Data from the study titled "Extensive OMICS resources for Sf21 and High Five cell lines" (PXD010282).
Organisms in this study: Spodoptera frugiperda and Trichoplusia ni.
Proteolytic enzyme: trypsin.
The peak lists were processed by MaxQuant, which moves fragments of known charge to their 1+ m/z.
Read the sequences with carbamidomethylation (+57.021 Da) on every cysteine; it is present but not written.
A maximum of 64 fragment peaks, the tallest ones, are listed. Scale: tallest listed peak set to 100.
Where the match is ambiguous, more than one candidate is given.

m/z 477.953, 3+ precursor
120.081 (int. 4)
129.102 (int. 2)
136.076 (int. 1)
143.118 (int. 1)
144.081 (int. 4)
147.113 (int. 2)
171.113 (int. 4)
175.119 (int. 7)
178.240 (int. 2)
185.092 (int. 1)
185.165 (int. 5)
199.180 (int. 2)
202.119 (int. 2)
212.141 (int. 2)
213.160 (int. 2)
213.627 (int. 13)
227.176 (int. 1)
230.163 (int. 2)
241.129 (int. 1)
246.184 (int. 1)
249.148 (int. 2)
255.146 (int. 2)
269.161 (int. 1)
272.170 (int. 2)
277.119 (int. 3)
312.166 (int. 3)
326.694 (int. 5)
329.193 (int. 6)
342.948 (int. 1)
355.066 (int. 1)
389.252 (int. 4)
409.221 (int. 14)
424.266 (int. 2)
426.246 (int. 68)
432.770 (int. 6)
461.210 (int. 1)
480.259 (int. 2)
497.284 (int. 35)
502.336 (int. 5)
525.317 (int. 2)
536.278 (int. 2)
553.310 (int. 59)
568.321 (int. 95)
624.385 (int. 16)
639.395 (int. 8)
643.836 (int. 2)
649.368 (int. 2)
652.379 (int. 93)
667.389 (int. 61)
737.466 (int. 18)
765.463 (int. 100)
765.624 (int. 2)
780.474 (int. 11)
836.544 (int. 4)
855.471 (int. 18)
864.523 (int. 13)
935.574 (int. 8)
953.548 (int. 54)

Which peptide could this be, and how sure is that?
RLPGEVLVAAPGPR - 99%

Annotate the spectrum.
- 765.463: b7
- 568.321: y6
- 652.379: b6
- 426.246: y4
- 667.389: y7
- 553.310: b5
- 497.284: y5
- 737.466: a7
- 624.385: a6
- 409.221: y4-NH3
- 864.523: b8
- 213.627: y4²⁺
- 780.474: y8
- 935.574: b9
- 175.119: y1
- 329.193: y3
- 432.770: b8²⁺
- 326.694: b6²⁺
- 185.165: internal-VL-CO
- 171.113: internal-VA
- 312.166: y3-NH3
- 525.317: a5
- 255.146: y2-NH3
- 213.160: internal-VL
- 272.170: y2
- 536.278: b5-NH3
- 480.259: y5-NH3
- 424.266: b4
- 249.148: y5²⁺
- 143.118: internal-VA-CO

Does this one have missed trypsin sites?
1 in total, after R1.